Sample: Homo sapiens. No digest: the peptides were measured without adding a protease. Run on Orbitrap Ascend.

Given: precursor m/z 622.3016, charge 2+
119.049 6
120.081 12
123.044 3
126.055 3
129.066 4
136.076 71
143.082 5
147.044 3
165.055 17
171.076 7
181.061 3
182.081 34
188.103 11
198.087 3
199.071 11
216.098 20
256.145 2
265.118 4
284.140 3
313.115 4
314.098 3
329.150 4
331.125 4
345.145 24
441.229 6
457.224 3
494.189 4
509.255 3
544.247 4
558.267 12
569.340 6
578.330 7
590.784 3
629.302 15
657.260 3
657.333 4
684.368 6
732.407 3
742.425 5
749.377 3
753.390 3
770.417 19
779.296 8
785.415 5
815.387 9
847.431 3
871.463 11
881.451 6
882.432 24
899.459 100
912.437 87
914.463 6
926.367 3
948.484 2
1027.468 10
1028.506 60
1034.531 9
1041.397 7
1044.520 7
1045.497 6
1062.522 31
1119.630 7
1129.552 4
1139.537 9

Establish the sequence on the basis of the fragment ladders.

Precursor m/z 622.3016, charge 2+, neutral mass 1242.589 Da.

y ladder as read from the C-terminus, with water plus a proton (19.018) as the base:
y1 182.081: +163.063 = Y
y2 345.145: +163.064 = Y
y 1028.506: +683.361 = residues left unassigned
y 1129.552: +101.046 = T
Difference between MH+ and the last y ion: 114.04 = N

Reading the b ions from the N-terminus, with a proton (1.007) as the start:
b2 216.098: +215.091 = a mass that would fit N + T, or Q + S
b3 331.125: +115.027 = D
b5 544.247: +213.122 = a mass that would fit G + R, or N + V
b6 657.333: +113.086 = L/I
b7 770.417: +113.084 = L/I
b8 899.459: +129.042 = E
b9 1062.522: +163.063 = Y
Mass difference, last b ion to MH+ minus H2O: 163.06 = Y

From these steps alone: NTD[213.122 Da]LLEYY. Any L could be I.

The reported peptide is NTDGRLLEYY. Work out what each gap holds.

The gap of 213.122 is GR, calculated 213.123.
Its calculated mass is 1242.588 Da, and the precursor gives 1242.589.

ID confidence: 99%
Peak labels:
m/z 136.076: imm Y
m/z 182.081: y1
m/z 188.103: a2
m/z 198.087: b2-H2O
m/z 199.071: b2-NH3
m/z 216.098: b2
m/z 313.115: b3-H2O
m/z 314.098: b3-NH3
m/z 331.125: b3
m/z 345.145: y2
m/z 441.229: b8-H2O(2+)
m/z 544.247: b5
m/z 657.333: b6
m/z 742.425: a7
m/z 753.390: b7-NH3
m/z 770.417: b7
m/z 871.463: a8
m/z 881.451: b8-H2O
m/z 882.432: b8-NH3
m/z 899.459: b8
m/z 1028.506: y8
m/z 1034.531: a9
m/z 1044.520: b9-H2O
m/z 1045.497: b9-NH3
m/z 1062.522: b9
m/z 1129.552: y9
Likely interfering peptide: NTDPWAGYRY, 2+, precursor 621.78. Ions: y4 558.267, y5 629.302, y6 815.387, y7 912.437, y8 1027.468